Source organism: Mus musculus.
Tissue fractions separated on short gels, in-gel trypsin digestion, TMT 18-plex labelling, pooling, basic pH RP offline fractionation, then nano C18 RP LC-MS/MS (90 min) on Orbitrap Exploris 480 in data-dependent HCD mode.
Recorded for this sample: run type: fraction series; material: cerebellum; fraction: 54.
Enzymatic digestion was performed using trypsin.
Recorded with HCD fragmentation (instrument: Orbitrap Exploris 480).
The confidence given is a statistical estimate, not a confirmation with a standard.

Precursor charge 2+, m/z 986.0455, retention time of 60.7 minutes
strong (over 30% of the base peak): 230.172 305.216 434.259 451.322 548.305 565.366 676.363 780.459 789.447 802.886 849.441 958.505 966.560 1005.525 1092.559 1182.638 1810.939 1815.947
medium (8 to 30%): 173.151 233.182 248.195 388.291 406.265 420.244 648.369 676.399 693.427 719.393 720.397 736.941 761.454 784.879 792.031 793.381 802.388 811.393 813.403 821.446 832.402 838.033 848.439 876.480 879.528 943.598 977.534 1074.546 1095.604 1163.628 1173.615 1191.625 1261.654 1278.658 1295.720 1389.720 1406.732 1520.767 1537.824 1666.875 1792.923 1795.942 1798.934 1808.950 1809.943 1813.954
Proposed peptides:
* (+304.21)-ENQLSESVSQNK(+304.21) (0.99)
Modifications: a TMTpro tag on the N-terminus and a TMTpro tag on K12; Share of listed intensity explained: 54%; Backbone bonds with an ion: 11 of 11; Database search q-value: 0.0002; Protein match: RUN domain-containing protein 3B (Rundc3b, Q6PDC0); Organism: Mus musculus; Order taken from the database: none
Ions assigned: {"whole tag": 305.216, "a(1)+": 406.265, "b(1)+": 434.259, "y(1)+": 451.322, "b(2)+": 548.305, "y(2)+": 565.366, "y(9)++": 648.369, "b(3)+": 676.363, "y(3)-NH3+": 676.399, "y(3)+": 693.427, "a(4)+": 761.454, "y(4)+": 780.459, "b(4)+": 789.447, "b(5)+": 876.480, "y(5)+": 879.528, "y(6)+": 966.560, "parent-NH3++": 977.534, "b(6)+": 1005.525, "b(7)-H2O+": 1074.546, "b(7)+": 1092.559, "y(7)+": 1095.604, "a(8)+": 1163.628, "b(8)-H2O+": 1173.615, "y(8)+": 1182.638, "b(8)+": 1191.625, "b(9)+": 1278.658, "y(9)+": 1295.720, "b(11)+": 1520.767, "y(11)+": 1537.824}